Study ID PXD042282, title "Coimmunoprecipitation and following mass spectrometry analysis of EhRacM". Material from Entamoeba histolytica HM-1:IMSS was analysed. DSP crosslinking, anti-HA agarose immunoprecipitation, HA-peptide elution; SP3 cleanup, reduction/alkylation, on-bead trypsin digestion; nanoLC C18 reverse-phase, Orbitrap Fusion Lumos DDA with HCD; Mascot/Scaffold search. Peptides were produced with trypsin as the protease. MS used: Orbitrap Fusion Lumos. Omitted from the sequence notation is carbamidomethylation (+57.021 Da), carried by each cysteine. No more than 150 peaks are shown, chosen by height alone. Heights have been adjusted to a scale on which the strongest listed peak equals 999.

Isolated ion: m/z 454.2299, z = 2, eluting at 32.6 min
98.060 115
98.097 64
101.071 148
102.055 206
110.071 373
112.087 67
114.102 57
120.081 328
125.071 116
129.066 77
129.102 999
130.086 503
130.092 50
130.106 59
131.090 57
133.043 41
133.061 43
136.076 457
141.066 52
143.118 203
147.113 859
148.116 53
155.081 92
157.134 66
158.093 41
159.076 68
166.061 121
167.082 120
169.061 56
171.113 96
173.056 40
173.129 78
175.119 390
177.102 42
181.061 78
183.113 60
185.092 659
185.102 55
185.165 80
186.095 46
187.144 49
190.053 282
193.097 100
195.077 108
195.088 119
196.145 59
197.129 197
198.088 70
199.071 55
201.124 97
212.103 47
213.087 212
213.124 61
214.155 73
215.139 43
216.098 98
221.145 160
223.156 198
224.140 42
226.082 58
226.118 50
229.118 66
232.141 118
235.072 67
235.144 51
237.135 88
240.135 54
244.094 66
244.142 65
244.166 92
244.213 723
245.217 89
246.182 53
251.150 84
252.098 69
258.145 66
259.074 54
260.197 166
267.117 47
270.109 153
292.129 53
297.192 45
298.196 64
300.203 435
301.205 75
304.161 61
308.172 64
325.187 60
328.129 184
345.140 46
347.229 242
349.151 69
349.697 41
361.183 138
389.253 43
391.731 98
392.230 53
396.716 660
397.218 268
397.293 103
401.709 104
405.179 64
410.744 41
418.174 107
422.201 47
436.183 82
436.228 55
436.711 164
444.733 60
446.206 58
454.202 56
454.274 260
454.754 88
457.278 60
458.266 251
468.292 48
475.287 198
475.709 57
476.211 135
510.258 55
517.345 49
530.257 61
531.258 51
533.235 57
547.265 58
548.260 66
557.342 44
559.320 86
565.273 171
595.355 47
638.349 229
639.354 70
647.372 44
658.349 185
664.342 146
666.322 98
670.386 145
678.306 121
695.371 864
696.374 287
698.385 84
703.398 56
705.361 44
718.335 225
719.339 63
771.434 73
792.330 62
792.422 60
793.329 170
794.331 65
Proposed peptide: DPGYQSIK
Assignment confidence: 99%
Mods: none
Molecular formula: C40H62N10O14
Calculated monoisotopic mass: 906.4447 Da
Precursor error: +0.6 ppm
Intensity explained: 39%
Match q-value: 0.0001
Species: Entamoeba histolytica
Residues the ladder does not order: none
Assignments: 147.113 y1; 260.197 y2; 347.229 y3; 475.287 y4; 638.349 y5; 695.371 y6; 792.422 y7; 396.716 y7^2; 213.087 b2; 270.109 b3; 129.102 y1-H2O; 130.086 y1-NH3; 457.278 y4-H2O; 195.077 b2-H2O; 252.098 b3-H2O; 185.092 a2; 349.151 GYQ internal; 436.183 GYQS internal; 446.206 PGYQ internal; 533.235 PGYQS internal; 101.071 imm. Q; 136.076 imm. Y; 130.106 y1-H2O M+1; 131.090 y1-NH3 M+1; 148.116 y1 M+1; 186.095 a2 M+1; 397.218 y7^2 M+1; 639.354 y5 M+1; 696.374 y6 M+1